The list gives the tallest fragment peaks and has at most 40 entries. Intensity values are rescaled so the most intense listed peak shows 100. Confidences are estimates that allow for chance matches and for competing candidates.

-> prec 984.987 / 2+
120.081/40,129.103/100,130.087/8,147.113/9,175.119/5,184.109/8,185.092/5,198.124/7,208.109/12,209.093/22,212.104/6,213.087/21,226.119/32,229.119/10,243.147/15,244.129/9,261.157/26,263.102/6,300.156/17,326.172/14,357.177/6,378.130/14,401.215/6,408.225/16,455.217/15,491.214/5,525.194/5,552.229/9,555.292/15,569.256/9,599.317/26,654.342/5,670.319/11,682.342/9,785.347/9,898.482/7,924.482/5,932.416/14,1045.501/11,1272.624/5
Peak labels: 147.113 is y1, 261.157 is y2, 408.225 is y3, 555.292 is y4, 670.319 is y5, 785.347 is y6, 932.416 is y7, 1045.501 is y8, 1272.624 is y10, 243.147 is b2, 924.482 is b8, 129.103 is y1-H2O, 130.087 is y1-NH3, 244.129 is y2-NH3, 226.119 is b2-NH3, 184.109 is internal NP-CO, 185.092 is internal PD-CO, 212.104 is internal NP, 213.087 is internal PD, 229.119 is internal DL, 263.102 is internal FD, 326.172 is internal PDL, 357.177 is internal LEN, 378.130 is internal FDD, 455.217 is internal PDLE, 491.214 is internal LFDD, 569.256 is internal PDLEN, 682.342 is internal PDLENL, 120.081 is F immonium
ID: KNPDLENLLFDDFFNK, 99%
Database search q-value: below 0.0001
Stretches of unproven order: K1-N2, P3-E6, N7-L8

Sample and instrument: Sample organism: Neurospora crassa. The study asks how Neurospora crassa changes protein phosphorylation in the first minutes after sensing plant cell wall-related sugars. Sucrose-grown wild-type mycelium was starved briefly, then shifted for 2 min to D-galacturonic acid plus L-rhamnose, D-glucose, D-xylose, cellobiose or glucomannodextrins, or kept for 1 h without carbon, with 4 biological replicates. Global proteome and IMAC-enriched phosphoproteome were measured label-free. The sample was digested using trypsin. The mass spectrometer used for acquisition was Q Exactive.